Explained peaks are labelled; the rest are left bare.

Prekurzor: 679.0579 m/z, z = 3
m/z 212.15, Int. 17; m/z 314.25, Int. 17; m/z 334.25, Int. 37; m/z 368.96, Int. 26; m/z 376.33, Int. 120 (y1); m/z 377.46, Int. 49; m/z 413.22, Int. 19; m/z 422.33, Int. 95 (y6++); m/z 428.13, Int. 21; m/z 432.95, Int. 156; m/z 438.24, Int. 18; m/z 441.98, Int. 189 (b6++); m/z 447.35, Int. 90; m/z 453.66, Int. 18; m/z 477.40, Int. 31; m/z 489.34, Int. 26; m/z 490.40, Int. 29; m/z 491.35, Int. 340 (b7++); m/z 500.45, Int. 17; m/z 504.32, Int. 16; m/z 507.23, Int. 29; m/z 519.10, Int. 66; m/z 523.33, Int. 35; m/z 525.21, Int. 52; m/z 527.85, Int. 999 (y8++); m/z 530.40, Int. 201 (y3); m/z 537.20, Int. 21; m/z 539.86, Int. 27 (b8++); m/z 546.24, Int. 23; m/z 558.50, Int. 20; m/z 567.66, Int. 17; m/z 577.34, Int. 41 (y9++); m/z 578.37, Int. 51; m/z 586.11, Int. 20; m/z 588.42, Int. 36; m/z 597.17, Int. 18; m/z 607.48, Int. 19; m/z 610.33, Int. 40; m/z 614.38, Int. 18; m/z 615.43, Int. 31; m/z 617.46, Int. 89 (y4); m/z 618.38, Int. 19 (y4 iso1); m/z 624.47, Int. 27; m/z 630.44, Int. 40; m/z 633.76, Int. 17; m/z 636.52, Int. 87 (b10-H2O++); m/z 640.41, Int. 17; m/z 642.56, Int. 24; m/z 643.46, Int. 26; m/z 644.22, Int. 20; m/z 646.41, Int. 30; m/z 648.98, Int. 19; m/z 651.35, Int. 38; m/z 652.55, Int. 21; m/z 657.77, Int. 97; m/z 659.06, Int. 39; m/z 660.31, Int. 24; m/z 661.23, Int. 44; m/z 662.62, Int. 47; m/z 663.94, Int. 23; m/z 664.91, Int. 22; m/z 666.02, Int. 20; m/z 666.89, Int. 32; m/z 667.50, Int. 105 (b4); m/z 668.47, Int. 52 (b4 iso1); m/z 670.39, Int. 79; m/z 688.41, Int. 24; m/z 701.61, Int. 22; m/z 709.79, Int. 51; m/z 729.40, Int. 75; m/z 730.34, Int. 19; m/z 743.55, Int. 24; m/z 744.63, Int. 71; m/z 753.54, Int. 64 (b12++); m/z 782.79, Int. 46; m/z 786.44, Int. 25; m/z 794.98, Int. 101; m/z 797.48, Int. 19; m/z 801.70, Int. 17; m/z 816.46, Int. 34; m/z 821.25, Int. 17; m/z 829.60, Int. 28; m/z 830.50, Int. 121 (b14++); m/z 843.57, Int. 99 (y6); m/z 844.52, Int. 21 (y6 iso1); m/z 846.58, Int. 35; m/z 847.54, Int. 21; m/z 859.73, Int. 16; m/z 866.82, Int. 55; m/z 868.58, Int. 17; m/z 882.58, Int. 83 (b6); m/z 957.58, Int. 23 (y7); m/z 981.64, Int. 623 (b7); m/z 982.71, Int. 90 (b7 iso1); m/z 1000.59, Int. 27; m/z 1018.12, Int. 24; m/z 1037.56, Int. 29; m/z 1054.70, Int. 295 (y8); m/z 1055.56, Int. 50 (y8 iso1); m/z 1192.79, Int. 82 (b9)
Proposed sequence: [+229.1629]-IVPQSQVPNPESPGK[+229.1629]
Confidence: secure, 99%
Mass error: +0.2 ppm; Intensity explained: 60%; Cleavages seen: 8 of 14; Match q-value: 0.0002; Protein match: YEATS domain-containing protein 2 (YEATS2, Q9ULM3); Residues: 436-450; Neutral mass: 2034.152 Da

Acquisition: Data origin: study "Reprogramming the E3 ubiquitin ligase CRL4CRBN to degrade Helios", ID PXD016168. Sample species: Homo sapiens. The sample: run type: fraction series; strain: Jurkat; material: cells; health: T-cell acute lymphoblastic leukemia cell line; time: 4 hours; tmt channels: vehicle (DMSO) x3, ALV1 1 µM, ALV2 1 µM; fraction: 15. The peptides result from digestion with trypsin. Which instrument and fragmentation? Orbitrap Fusion Lumos and CID. Fragments were measured at unit resolution, so match them within 0.5 m/z.